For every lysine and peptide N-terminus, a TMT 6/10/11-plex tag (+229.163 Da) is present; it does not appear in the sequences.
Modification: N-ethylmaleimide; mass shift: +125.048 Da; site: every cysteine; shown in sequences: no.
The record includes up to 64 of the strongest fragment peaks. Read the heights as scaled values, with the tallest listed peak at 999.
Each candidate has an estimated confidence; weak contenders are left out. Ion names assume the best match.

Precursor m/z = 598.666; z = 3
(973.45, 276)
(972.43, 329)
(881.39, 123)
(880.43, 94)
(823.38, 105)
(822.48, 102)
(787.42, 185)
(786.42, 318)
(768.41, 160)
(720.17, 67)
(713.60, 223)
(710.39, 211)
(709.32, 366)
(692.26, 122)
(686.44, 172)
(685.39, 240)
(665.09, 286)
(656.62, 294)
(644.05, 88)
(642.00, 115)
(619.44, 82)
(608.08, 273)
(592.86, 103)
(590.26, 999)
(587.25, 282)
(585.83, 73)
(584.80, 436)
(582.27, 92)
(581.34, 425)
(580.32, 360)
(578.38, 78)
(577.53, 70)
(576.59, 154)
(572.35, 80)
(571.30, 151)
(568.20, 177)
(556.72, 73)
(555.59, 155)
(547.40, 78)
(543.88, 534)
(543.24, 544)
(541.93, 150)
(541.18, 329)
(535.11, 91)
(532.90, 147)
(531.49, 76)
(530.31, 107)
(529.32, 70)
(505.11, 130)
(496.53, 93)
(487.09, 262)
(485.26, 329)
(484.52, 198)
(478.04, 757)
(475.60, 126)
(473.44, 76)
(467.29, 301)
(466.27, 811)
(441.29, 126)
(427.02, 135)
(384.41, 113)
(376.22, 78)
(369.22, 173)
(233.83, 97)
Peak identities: 233.83: y4++, 369.22: y3+, 466.27: y4+, 467.29: y4+ isotope, 478.04: b6-H2O++, 487.09: b6++, 543.24: b7++, 555.59: y9++, 580.32: y5+, 592.86: prec-H2O+++, 608.08: b8++, 665.09: b9++, 685.39: b4+, 692.26: y6-NH3+, 709.32: y6+, 710.39: y6+ isotope, 713.60: b10++, 768.41: b5-H2O+, 786.42: b5+, 787.42: b5+ isotope, 822.48: y7+, 972.43: b6+
Peptide: NDLLTWIENPPPR (99%)
Formula: C79[13C]4H129N20[15N]O23; Theoretical neutral mass: 1792.9675 Da; Explained intensity: 46%; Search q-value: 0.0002; Measured neutral mass: 1792.976 Da

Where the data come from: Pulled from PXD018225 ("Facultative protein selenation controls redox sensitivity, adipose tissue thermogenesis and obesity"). The sample originates from Mus musculus. Tissue homogenized with TCEP and iodoacetamide or NEM alkylation, LysC/trypsin digestion, C18 SPE; nanoLC C18 180 min gradient, data-dependent MS/MS on Orbitrap (Fusion/Velos), some experiments with TMT SPS-MS3 quantitation. Protease for the digest: trypsin. MS2 spectra: CID, acquired on LTQ Orbitrap Velos. Fragments were measured at unit resolution, so match them within 0.5 m/z.